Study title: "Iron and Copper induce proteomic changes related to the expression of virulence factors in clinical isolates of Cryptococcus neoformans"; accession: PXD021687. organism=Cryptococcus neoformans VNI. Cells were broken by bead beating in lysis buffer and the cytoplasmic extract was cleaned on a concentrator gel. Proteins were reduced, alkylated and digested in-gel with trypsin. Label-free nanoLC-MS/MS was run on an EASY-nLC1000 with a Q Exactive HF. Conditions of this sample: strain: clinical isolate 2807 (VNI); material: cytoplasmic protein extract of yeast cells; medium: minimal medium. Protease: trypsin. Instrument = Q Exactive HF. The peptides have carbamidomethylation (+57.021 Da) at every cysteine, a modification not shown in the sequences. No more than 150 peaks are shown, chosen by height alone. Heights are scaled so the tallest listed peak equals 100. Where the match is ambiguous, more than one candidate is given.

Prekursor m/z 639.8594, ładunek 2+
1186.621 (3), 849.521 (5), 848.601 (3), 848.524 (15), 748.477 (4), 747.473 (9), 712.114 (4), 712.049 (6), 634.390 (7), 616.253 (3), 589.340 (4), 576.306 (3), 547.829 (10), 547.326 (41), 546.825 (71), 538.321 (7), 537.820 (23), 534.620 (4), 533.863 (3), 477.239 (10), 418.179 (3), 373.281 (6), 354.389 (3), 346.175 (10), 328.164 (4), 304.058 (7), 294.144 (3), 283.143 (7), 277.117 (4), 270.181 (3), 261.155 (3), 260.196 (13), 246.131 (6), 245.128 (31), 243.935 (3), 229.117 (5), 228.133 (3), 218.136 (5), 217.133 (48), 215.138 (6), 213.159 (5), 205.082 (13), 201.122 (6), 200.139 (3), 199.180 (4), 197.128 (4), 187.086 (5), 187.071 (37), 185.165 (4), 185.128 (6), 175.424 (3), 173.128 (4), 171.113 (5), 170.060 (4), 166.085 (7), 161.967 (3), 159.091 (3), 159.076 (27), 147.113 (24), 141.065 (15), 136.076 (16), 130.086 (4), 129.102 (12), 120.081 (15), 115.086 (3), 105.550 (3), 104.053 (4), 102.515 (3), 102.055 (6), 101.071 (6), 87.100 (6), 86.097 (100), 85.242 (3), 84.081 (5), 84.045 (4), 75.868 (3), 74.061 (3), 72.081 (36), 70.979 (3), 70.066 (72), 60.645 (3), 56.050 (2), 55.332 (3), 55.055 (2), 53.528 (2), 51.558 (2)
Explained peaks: 70.07 P immonium, 74.06 T immonium, 84.05 E-H2O immonium, 84.08 K-NH3 immonium, 86.10 L/I immonium, 87.10 L/I immonium M+1, 102.06 E immonium, 120.08 F immonium, 129.10 y1-H2O, 130.09 y1-NH3, 147.11 y1, 159.08 a2, 187.07 b2, 197.13 int(TL-H2O), 200.14 int(LN-CO), 215.14 int(TL), 217.13 int(PF-CO), 218.14 int(PF-CO) M+1, 228.13 int(LN), 245.13 int(PF), 246.13 int(PF) M+1, 260.20 y2, 328.16 int(PFT-H2O), 346.18 int(PFT), 373.28 y3, 537.82 y9-H2O^2+, 538.32 y9-H2O^2+ M+1, 546.83 y9^2+, 547.33 y9^2+ M+1, 547.83 y9^2+ M+2, 634.39 y5, 747.47 y6, 748.48 y6 M+1, 848.52 y7, 849.52 y7 M+1
Candidate sequences:
- GEPFTLNFLLK | firm, 99%
Molecular formula: C62H95N13O16; Theoretical neutral mass: 1277.7020 Da; Error: +1.8 ppm; Explained intensity: 71%; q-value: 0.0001; Organism: Cryptococcus neoformans; Order taken from the database: G1-E2, P3-F4, N7-F8